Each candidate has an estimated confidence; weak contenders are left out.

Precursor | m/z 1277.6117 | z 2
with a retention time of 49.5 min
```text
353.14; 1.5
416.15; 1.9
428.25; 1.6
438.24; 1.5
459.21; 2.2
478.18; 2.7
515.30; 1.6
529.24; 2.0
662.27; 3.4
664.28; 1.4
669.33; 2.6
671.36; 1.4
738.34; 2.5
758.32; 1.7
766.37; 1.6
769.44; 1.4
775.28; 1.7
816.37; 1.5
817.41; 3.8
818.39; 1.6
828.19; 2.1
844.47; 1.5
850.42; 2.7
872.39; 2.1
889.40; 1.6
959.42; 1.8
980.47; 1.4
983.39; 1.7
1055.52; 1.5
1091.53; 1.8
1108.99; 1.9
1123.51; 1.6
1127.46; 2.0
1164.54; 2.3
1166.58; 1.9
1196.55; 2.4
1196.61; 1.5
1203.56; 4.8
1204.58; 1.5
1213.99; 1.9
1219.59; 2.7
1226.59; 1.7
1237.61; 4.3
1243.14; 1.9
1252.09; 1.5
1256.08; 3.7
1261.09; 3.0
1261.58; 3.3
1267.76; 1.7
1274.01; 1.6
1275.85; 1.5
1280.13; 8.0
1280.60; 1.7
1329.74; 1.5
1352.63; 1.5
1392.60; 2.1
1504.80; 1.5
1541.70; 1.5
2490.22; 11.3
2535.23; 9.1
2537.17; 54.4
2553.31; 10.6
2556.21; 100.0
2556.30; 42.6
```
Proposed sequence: QSAM[Oxidation]LDNLLSNPQFYFANEHAK
Chance of being right: 60%
Measured neutral mass: 2553.209 Da
Fragment assignments: 529.24: b5-18, 662.27: b6, 669.33: y6, 758.32: b7-18, 872.39: b8-17, 889.40: b8, 1203.56: b11, 1204.58: y21-18^2+

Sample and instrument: Sampled organism(s): Chryseobacterium nematophagum. Recorded for this sample: material: culture supernatant (secreted proteins); time: overnight culture; extract: TCA precipitation. Digestion protease: trypsin. Data acquired on timsTOF HT.